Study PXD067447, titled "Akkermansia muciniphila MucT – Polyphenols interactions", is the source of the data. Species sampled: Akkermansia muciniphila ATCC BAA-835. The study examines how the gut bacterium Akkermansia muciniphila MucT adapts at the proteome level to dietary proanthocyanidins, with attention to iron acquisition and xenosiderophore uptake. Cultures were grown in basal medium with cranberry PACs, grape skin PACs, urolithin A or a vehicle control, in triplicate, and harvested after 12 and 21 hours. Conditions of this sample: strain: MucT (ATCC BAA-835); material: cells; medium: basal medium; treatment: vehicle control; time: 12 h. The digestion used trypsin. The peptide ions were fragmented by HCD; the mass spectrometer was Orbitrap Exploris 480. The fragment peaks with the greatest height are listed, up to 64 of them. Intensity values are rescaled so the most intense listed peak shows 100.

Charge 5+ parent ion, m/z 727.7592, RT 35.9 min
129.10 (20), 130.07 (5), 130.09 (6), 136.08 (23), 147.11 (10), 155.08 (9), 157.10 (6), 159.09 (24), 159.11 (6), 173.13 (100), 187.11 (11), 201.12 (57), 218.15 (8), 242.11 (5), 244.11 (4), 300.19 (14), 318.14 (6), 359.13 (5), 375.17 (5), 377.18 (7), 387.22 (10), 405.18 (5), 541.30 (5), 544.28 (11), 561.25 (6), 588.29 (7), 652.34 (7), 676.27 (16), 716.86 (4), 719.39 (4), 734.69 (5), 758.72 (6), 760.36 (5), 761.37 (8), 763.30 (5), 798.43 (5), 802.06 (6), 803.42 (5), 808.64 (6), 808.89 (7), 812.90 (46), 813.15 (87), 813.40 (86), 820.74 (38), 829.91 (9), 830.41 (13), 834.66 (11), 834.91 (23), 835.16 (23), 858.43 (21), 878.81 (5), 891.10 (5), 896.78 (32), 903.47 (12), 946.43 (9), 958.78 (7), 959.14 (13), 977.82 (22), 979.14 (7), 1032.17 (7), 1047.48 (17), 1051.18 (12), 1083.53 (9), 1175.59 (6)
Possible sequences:
1. SIVSPGYGWDLGELNRMTPEEKKTWTDYYAK | 99%
Monoisotopic mass: 3633.7450 Da
Share of listed intensity explained: 61%
Protein: Sulfatase (Amuc_1074, B2UR15)
Residues: 272-302
Taxon: Akkermansia muciniphila
Observed mass: 3633.760 Da
Stretches of unproven order: S1-I2, G12-E13, L14-T18, P19-E20, T26-D27
Annotation: 173.13 = a2, 201.12 = b2, 820.74 = b22^3+, 896.78 = y22^3+, 159.09 = immonium W, 136.08 = immonium Y, 977.82 = y24^3+, 858.43 = y21^3+, 129.10 = y1-H2O, 1047.48 = y8, 300.19 = b3, 959.14 = b25^3+, 830.41 = y13^2+ isotope, 1051.18 = y26^3+, 544.28 = y4, 187.11 = internal-VS, 387.22 = b4, 147.11 = y1, 1083.53 = y27^3+, 155.08 = internal-PG, 829.91 = y13^2+, 946.43 = y7, 218.15 = y2, 761.37 = b8, 1032.17 = y25^3+, 958.78 = y23^3+, 588.29 = y9^2+, 652.34 = y10^2+, 159.11 = internal-VS-CO, 318.14 = internal-PGY, 561.25 = internal-PGYGW, 758.72 = y18^3+, 130.09 = y1-NH3, 1175.59 = b11, 405.18 = internal-SPGY, 359.13 = internal-GWD, 242.11 = internal-SPG, 541.30 = b6, 760.36 = y6, 375.17 = internal-PGYG, 244.11 = internal-GW, 716.86 = y11^2+